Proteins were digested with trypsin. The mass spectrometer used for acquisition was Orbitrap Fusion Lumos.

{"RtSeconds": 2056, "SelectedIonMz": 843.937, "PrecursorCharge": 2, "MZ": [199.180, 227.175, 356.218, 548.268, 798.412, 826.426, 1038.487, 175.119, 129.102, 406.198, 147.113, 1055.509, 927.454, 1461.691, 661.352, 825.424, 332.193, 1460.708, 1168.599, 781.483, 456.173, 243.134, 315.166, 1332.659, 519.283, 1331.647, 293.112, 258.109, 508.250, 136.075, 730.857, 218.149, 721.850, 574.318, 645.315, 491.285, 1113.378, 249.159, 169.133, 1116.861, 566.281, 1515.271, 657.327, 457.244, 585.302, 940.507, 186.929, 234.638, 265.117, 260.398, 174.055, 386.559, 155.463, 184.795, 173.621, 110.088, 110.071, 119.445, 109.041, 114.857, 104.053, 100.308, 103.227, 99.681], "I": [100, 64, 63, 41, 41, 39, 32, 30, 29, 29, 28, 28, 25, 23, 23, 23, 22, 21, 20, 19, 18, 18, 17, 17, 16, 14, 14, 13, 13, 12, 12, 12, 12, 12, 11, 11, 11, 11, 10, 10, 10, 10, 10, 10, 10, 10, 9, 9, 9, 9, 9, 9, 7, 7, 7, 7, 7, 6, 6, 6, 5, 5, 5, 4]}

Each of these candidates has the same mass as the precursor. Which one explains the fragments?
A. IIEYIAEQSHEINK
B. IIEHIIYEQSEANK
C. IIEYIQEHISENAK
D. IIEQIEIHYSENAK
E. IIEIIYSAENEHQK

C

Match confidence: near certain
Fragment ions: 110.07 [imm(H)]; 129.10 [y1-H2O]; 136.08 [imm(Y)]; 147.11 [y1]; 199.18 [a2]; 218.15 [y2]; 227.18 [b2]; 243.13 [internal-IE]; 258.11 [internal-QE]; 265.12 [internal-EY-CO]; 293.11 [internal-EY]; 315.17 [y3-NH3]; 332.19 [y3]; 356.22 [b3]; 406.20 [internal-IEY]; 491.29 [a4]; 508.25 [internal-IQEH]; 519.28 [b4]; 548.27 [y5]; 657.33 [y11-H2O 2+]; 661.35 [y6]; 721.85 [y12-H2O 2+]; 730.86 [y12 2+]; 798.41 [y7]; 927.45 [y8]; 1038.49 [y9-NH3]; 1055.51 [y9]; 1168.60 [y10]; 1331.65 [y11]; 1332.66 [y11 isotope]; 1460.71 [y12]